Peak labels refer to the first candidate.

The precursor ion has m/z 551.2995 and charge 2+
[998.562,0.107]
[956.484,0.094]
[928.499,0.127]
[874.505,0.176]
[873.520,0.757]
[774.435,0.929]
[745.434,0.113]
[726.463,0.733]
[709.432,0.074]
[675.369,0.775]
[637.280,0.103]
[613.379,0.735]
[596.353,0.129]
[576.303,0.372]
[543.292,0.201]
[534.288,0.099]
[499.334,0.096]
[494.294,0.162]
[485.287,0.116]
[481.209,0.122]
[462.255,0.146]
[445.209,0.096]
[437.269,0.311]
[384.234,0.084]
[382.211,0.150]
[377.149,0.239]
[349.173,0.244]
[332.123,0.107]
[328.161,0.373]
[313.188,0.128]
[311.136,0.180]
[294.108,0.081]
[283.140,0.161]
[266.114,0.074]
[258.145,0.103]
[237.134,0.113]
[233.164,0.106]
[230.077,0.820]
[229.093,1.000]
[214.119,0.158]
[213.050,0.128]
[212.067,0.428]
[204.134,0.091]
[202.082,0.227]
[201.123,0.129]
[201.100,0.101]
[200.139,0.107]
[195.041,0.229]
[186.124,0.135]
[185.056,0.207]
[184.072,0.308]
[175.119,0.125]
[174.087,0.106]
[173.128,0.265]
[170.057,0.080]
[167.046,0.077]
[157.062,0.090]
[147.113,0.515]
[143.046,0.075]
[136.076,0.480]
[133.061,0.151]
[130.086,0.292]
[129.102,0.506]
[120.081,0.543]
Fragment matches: y_1+ +K 147.113 | y_3+ +SD 349.173 | y_4+ +L 462.255 | y_5+ +N 576.303 | y_6+ +V 675.369 | y_7+ +V 774.435 | b_2+ +NN 229.093 | b_3+ +V 328.161 | y_1-H2O+ 129.102 | y_1-NH3+ 130.086 | b_2-NH3+ 212.067 | b_3-NH3+ 311.136 | a_2+ 201.100 | int NVV 313.188
Candidate sequences:
* NNVVVNLSDK - firm, 99%
Calculated mass: 1100.5826 Da
Error: +1.7 ppm
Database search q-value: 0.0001
Precursor neutral mass: 1100.584 Da
Order not fixed by the main ion series: S8-D9

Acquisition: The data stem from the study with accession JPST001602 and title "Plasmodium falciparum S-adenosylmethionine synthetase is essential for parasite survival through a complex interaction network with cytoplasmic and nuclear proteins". Sample details: organism: Plasmodium falciparum; strain: NF54; extract: streptavidin pull-down of biotinylated proteins; method: nanoLC-MS/MS Orbitrap Exploris 480 DDA positive mode. The protease used was trypsin. These are HCD spectra.